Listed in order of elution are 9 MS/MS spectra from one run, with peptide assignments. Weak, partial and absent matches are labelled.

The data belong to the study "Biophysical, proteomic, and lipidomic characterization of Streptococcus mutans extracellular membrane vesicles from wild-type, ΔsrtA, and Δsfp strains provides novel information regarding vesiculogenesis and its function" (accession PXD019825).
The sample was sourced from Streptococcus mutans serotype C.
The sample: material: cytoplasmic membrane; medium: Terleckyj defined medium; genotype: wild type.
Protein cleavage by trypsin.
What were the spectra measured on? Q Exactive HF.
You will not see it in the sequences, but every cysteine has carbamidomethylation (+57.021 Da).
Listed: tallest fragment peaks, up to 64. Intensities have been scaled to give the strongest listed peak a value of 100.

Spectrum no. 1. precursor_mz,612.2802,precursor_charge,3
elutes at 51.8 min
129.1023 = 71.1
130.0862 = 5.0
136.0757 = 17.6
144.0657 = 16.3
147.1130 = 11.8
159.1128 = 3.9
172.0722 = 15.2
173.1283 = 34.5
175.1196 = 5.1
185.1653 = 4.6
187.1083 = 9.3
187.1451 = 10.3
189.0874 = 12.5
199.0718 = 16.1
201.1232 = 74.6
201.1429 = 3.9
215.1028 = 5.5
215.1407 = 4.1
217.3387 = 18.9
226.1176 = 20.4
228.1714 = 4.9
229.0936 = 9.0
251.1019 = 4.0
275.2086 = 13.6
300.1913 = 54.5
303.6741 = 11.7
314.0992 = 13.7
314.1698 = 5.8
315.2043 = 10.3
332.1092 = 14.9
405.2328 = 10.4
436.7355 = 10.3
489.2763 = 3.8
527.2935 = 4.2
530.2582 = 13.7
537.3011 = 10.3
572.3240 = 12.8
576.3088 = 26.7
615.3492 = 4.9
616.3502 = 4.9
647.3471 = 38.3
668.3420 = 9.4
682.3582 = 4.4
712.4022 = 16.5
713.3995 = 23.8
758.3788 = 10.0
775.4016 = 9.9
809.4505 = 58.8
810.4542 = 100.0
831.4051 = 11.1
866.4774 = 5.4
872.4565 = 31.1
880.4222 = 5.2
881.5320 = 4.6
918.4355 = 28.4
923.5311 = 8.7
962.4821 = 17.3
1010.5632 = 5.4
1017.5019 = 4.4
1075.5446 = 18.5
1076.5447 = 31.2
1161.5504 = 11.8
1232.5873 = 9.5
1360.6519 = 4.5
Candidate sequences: {"NGGNMGAAGSVSYMFDKK at M+1": "confident, 98%"}
Molecular formula: C77H120N22O26S2
Species: Streptococcus mutans
Order taken from the database: N1-G2, N4-M5, G6-A7, G9-S10, F15-D16
Explained peaks:
m/z 129.1023: y1-H2O
m/z 130.0862: y1-NH3
m/z 136.0757: Imm-Y
m/z 147.1130: y1
m/z 172.0722: b2
m/z 187.1083: y3-NH3++
m/z 229.0936: b3
m/z 275.2086: y2
m/z 537.3011: y4
m/z 668.3420: y5
m/z 831.4051: y6
m/z 918.4355: y7
m/z 1017.5019: y8
m/z 1161.5504: y10
m/z 1232.5873: y11
m/z 1360.6519: y13

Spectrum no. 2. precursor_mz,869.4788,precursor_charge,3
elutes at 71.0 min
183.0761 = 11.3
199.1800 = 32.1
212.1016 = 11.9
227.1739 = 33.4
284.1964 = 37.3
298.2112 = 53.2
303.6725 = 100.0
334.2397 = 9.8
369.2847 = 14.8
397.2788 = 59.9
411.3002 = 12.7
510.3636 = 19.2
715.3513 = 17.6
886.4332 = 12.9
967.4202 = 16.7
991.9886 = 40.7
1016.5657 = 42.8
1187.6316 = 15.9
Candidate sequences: {"IIAVLIPNPEDKDGNPPKEAYALK at M+1": "probable, 90%"}
Molecular formula: C119H193N29O36
Species: Streptococcus mutans
Order taken from the database: P7-N8, P9-D13, G14-N15, P16-K24
Explained peaks:
m/z 199.1800: a2
m/z 212.1016: PN internal
m/z 227.1739: b2
m/z 284.1964: IAV internal
m/z 298.2112: b3
m/z 369.2847: a4
m/z 397.2788: b4
m/z 510.3636: b5
m/z 886.4332: y16++
m/z 991.9886: y18++
m/z 1016.5657: y9
m/z 1187.6316: y11

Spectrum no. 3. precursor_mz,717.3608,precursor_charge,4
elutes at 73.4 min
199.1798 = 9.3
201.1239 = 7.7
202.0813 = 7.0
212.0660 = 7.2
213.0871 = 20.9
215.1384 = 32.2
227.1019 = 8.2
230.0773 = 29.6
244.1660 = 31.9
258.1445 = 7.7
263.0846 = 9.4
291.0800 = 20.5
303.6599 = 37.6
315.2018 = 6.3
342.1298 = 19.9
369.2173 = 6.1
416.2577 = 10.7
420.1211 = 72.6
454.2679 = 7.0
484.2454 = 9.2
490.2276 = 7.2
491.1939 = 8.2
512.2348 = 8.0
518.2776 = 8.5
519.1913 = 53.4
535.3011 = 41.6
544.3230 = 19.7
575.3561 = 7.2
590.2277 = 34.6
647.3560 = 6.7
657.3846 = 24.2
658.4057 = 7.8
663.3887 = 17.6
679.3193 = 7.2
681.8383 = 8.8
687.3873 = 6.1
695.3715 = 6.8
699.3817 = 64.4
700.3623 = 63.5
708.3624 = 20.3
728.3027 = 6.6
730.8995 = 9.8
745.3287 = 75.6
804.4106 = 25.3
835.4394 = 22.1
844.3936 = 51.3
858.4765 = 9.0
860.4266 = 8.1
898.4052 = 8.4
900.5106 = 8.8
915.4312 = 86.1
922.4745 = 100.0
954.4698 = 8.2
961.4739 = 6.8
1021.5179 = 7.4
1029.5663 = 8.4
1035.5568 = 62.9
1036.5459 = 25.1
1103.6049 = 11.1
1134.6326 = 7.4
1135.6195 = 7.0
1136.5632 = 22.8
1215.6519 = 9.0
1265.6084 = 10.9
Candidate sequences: {"DNPDIKIYGLEADESAVLSGDKPGPHK at M+1": "probable, 90%"}
Molecular formula: C125H197N33O44
Species: Streptococcus mutans
Order taken from the database: D1-N2, P3-E11, A12-A16, G20-D21, P23-K27
Explained peaks:
m/z 202.0813: a2
m/z 212.0660: b2-H2O
m/z 230.0773: b2
m/z 258.1445: SAV internal
m/z 454.2679: PDIK internal
m/z 518.2776: y10++
m/z 535.3011: y5
m/z 663.3887: y6
m/z 804.4106: y16++
m/z 835.4394: y8
m/z 860.4266: y17-NH3++
m/z 922.4745: y9
m/z 1035.5568: y10
m/z 1134.6326: y11

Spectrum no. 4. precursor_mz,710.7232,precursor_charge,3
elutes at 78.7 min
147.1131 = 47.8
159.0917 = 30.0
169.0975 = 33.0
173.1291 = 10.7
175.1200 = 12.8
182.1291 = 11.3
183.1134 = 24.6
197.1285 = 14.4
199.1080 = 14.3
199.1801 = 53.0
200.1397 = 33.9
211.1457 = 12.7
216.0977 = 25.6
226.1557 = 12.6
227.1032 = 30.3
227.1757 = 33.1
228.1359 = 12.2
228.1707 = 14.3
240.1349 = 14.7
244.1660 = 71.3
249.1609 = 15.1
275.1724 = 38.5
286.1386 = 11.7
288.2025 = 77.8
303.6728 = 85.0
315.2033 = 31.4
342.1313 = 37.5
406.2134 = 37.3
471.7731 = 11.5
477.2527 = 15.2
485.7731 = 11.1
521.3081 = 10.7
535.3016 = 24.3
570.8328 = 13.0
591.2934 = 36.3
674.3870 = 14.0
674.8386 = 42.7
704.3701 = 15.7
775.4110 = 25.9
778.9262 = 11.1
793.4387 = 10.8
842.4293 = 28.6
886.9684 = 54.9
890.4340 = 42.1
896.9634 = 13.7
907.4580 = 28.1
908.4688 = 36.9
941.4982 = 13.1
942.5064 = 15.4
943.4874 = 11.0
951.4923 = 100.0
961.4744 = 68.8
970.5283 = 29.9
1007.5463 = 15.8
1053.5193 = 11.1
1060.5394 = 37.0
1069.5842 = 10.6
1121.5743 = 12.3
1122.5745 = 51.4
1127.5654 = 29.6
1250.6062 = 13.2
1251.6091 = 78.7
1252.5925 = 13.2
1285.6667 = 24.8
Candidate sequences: {"VKETDRIQVVADALNAMGAK at M+1": "confident, 99%"}
Molecular formula: C90H157N27O30S
Species: Streptococcus mutans
Order taken from the database: V1-K2, T4-D5, R6-Q8, G18-A19
Explained peaks:
m/z 147.1131: y1
m/z 200.1397: y2-H2O
m/z 211.1457: b2-NH3
m/z 228.1707: b2
m/z 275.1724: y3
m/z 286.1386: VAD internal
m/z 406.2134: y4
m/z 477.2527: y5
m/z 485.7731: b8++
m/z 535.3016: b9++
m/z 591.2934: y6
m/z 704.3701: y7
m/z 775.4110: y8
m/z 778.9262: y15++
m/z 886.9684: y17++
m/z 890.4340: y9
m/z 951.4923: y18++
m/z 961.4744: y10
m/z 970.5283: b8
m/z 1060.5394: y11
m/z 1069.5842: b9

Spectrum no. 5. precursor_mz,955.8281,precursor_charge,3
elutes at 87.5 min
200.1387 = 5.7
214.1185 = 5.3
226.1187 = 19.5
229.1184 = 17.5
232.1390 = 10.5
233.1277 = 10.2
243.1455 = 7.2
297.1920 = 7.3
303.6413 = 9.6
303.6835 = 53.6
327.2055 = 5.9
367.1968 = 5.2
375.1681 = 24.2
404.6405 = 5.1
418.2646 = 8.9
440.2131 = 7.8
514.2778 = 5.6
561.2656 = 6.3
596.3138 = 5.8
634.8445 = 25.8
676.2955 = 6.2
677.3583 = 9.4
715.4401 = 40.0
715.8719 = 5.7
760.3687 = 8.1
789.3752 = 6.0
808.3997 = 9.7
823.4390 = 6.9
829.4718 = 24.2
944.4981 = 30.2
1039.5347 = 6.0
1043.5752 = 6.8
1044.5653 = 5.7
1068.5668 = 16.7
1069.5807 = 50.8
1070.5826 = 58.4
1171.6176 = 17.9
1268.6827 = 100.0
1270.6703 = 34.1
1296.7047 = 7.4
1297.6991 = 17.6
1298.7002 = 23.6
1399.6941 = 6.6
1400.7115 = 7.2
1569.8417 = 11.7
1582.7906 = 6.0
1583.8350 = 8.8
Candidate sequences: {"IDSPYNVYTNKGLMPGAVDNPSLSAIK at M+1": "probable, 85%", "other": "unlikely, 15%"}
Molecular formula: C127H202N32O41S
Species: Streptococcus mutans
Order taken from the database: I1-D2, S3-V7, Y8-K11, G12-M14, G16-A17, P21-L23, S24-K27
Explained peaks:
m/z 226.1187: PGA internal
m/z 229.1184: b2
m/z 375.1681: PYN internal
m/z 418.2646: y4
m/z 440.2131: PGAVD internal
m/z 634.8445: y13++
m/z 715.4401: y7
m/z 789.3752: b7
m/z 829.4718: y8
m/z 944.4981: y9
m/z 1043.5752: y10
m/z 1171.6176: y12
m/z 1268.6827: y13
m/z 1569.8417: y16

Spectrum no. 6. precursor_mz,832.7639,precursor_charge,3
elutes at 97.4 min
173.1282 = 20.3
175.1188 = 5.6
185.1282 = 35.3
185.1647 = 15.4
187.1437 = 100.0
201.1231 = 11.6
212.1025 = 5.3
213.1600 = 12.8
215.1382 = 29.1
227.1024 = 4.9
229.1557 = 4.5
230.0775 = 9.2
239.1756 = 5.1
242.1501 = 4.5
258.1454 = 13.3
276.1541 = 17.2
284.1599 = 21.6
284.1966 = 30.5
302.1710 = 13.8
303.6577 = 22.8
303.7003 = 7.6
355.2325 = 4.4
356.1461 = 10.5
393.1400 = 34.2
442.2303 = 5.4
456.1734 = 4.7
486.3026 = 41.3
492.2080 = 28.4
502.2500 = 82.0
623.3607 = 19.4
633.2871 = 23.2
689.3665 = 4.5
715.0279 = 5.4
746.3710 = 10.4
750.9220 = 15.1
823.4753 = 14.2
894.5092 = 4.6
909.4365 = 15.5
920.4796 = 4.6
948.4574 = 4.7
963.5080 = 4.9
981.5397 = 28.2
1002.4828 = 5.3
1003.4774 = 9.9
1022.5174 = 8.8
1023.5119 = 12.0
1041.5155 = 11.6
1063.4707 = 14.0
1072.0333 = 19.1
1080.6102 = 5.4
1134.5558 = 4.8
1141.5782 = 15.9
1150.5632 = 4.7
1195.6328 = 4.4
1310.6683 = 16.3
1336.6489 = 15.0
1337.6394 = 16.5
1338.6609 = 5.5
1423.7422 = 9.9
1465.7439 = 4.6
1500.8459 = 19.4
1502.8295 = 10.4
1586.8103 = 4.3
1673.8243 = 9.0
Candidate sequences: {"TISINAGSSSLKWQ[Deamidated]LYLMPEEK": "possible, 55%", "TISIN[Deamidated]AGSSSLKWQLYLMPEEK": "unlikely, 35%"}
Species: Streptococcus mutans
Explained peaks for the leading candidate:
m/z 187.1437: a2
m/z 215.1382: b2
m/z 258.1454: y2-H2O
m/z 276.1541: y2
m/z 284.1599: b3-H2O
m/z 302.1710: b3
m/z 356.1461: PEE internal
m/z 502.2500: y4
m/z 633.2871: y5
m/z 746.3710: y6
m/z 909.4365: y7
m/z 1022.5174: y8
m/z 1041.5155: y18++
m/z 1134.5558: y9-NH3
m/z 1141.5782: y20++
m/z 1337.6394: y10
m/z 1465.7439: y11

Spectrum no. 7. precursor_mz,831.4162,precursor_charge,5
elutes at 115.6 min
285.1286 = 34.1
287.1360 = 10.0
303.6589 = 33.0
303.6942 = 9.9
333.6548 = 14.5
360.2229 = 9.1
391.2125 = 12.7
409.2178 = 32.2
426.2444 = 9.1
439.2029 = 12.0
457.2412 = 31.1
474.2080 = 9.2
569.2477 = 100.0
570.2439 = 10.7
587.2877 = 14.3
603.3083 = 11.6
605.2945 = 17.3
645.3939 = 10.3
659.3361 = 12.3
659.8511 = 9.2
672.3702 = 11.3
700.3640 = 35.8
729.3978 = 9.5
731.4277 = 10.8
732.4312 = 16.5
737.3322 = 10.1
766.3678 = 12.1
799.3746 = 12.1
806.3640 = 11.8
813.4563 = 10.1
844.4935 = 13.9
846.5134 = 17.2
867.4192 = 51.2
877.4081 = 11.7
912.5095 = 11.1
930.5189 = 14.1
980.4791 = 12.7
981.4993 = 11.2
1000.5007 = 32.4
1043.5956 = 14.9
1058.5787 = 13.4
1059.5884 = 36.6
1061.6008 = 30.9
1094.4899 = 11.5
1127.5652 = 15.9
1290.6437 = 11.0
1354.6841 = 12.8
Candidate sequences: {"HASICPASAQAFENLVKEAGAPEGSFKNLFLTYDQVNK at M+1": "probable, 90%"}
Molecular formula: C185H283N49O58S
Species: Streptococcus mutans
Order taken from the database: H1-I4, S8-A11, F12-L15, V16-A21, P22-K27, N28-L29, F30-L31, D34-Q35, V36-K38
Explained peaks:
m/z 285.1286: b5++
m/z 287.1360: SAQ internal
m/z 333.6548: b6++
m/z 360.2229: y3
m/z 391.2125: b4-H2O
m/z 409.2178: b4
m/z 439.2029: b9-H2O++
m/z 569.2477: b5
m/z 603.3083: y5
m/z 737.3322: b7
m/z 766.3678: y6
m/z 799.3746: b15++
m/z 806.3640: b8-H2O
m/z 867.4192: y7
m/z 877.4081: b9-H2O
m/z 1000.5007: y17++
m/z 1094.4899: b11
m/z 1127.5652: y9
m/z 1354.6841: y11

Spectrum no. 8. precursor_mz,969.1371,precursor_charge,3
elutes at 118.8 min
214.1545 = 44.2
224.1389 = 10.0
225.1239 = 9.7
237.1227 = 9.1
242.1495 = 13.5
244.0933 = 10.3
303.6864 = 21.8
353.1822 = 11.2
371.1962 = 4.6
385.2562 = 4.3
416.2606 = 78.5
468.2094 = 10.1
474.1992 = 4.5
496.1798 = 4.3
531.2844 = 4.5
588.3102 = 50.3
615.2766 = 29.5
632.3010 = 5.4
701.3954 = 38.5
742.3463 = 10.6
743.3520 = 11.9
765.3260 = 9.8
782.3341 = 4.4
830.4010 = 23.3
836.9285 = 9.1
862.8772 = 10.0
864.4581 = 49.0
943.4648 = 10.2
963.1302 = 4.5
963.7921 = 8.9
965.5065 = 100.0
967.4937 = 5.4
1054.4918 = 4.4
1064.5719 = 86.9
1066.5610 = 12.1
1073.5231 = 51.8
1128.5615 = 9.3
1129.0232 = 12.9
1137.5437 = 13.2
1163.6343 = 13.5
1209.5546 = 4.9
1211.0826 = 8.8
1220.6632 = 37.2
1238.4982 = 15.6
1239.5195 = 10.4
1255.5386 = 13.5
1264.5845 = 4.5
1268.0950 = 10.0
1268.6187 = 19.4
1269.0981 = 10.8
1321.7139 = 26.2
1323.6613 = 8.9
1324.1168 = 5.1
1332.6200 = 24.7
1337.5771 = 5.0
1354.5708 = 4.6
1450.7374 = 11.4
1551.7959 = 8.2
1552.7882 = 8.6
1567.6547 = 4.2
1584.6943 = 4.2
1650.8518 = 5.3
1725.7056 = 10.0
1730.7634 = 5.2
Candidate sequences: {"QIENFQPNFDVTETGVVTYIGDGIAR with a sodium ion in place of a proton (+21.982 Da); the site is not settled": "probable, 90%"}
Species: Streptococcus mutans
Explained peaks:
m/z 214.1545: a2
m/z 224.1389: b2-H2O
m/z 225.1239: b2-NH3
m/z 242.1495: b2
m/z 244.0933: EN internal
m/z 353.1822: b3-H2O
m/z 371.1962: b3
m/z 416.2606: y4
m/z 468.2094: b4-NH3
m/z 496.1798: PNFD[Cation:Na] internal
m/z 531.2844: y5
m/z 588.3102: y6
m/z 615.2766: b5-NH3
m/z 632.3010: b5
m/z 701.3954: y7
m/z 742.3463: b6-H2O
m/z 864.4581: y8
m/z 963.1302: parent-H2O+++
m/z 965.5065: y9
m/z 1064.5719: y10
m/z 1073.5231: y20++
m/z 1128.5615: y21-H2O++
m/z 1129.0232: y21-NH3++
m/z 1137.5437: y21++
m/z 1163.6343: y11
m/z 1211.0826: y22++
m/z 1220.6632: y12
m/z 1238.4982: b10-NH3
m/z 1255.5386: b10
m/z 1268.0950: y23++
m/z 1321.7139: y13
m/z 1324.1168: y24-NH3++
m/z 1332.6200: y24++
m/z 1337.5771: b11-NH3
m/z 1450.7374: y14
m/z 1551.7959: y15
m/z 1552.7882: y15 isotope
m/z 1567.6547: b13-NH3
m/z 1584.6943: b13
m/z 1650.8518: y16
m/z 1725.7056: b15-NH3

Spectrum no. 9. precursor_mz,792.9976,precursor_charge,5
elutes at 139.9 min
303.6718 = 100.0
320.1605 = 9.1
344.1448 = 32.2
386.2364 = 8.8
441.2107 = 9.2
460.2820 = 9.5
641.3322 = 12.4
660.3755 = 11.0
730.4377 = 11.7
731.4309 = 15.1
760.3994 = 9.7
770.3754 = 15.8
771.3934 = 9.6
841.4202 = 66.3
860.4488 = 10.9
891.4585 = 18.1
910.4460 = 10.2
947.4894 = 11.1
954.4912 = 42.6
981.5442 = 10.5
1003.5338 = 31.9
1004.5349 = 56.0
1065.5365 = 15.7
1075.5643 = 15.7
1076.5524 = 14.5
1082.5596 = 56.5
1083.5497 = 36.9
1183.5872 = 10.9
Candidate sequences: {"DLDIEN[Deamidated]GIHMWVVSDNLLKGAAWNSVQIAESLHER": "unlikely, 35%", "DLDIENGIHMWVVSDNLLKGAAWNSVQIAESLHER at M+1": "unlikely, 10%", "DLDIENGIHMWVVSDN[Deamidated]LLKGAAWNSVQIAESLHER": "unlikely, 5%", "DLDIENGIHMWVVSDNLLKGAAWN[Deamidated]SVQIAESLHER": "unlikely, 5%", "other": "possible, 45%"}
Explained peaks for the leading candidate:
m/z 344.1448: b3
m/z 641.3322: y5
m/z 770.3754: y6
m/z 841.4202: y7
m/z 954.4912: y8
m/z 1065.5365: y9-NH3
m/z 1082.5596: y9